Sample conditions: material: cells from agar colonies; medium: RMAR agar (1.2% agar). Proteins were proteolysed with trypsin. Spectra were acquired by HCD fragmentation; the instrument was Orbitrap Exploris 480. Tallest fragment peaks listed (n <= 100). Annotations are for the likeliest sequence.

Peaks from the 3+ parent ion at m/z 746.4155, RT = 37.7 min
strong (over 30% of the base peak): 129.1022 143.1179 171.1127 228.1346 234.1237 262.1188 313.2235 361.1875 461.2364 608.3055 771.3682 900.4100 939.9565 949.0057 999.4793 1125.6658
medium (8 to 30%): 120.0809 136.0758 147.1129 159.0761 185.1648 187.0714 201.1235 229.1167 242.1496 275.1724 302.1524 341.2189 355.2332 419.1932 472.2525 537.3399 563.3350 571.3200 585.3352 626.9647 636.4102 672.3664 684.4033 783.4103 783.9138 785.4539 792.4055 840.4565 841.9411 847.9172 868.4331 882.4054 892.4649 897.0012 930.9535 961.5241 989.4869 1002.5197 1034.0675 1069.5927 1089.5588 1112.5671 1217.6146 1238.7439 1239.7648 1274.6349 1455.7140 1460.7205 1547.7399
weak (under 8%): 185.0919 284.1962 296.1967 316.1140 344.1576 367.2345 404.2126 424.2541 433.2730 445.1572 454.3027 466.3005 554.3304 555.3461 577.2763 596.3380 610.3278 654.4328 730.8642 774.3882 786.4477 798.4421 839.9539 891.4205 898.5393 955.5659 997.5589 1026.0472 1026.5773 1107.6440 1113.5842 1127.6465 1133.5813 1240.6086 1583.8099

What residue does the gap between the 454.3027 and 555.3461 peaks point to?
The spacing of 101.0434 matches threonine (T), whose residue mass is 101.0477.

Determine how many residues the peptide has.
The peptide is 23 residues long.

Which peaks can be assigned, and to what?
147.1129 y1 +K, 275.1724 y3 +GA, 404.2126 y4 +E, 461.2364 y5 +G, 608.3055 y6 +F, 771.3682 y7 +Y, 900.4100 y8 +E, 999.4793 y9 +V, 1112.5671 y10 +I, 1455.7140 y15, 1583.8099 y16 +K, 792.4055 y16^2, 841.9411 y17^2 +V, 892.4649 y18^2 +T, 949.0057 y19^2 +L, 1034.0675 y21^2 +GI, 171.1127 b2 +VA, 228.1346 b3 +G, 341.2189 b4 +I, 454.3027 b5 +L, 555.3461 b6 +T, 1125.6658 b13, 563.3350 b13^2, 1238.7439 b14 +I, 129.1022 y1-H2O, 201.1235 y2-NH3, 882.4054 y8-H2O, 537.3399 b6-H2O, 636.4102 b7-H2O, 1107.6440 b13-H2O, 554.3304 b13-H2O^2, 143.1179 a2, 313.2235 a4, 159.0761 internal GT, 229.1167 internal VE, 242.1496 internal AGI, 284.1962 internal GIL, 355.2332 internal AGIL, 120.0809 immonium F, 136.0758 immonium Y

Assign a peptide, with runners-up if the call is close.
* VAGILTVKGGTGAIVEYFGEGAK (prob. 0.99)
Likely also present: DAEELIAFTLHKPTQGFYR, 3+, precursor 746.06. Ions: 187.0714 b2, 316.1140 b3, 445.1572 b4, 868.4331 y7, 1133.5813 y9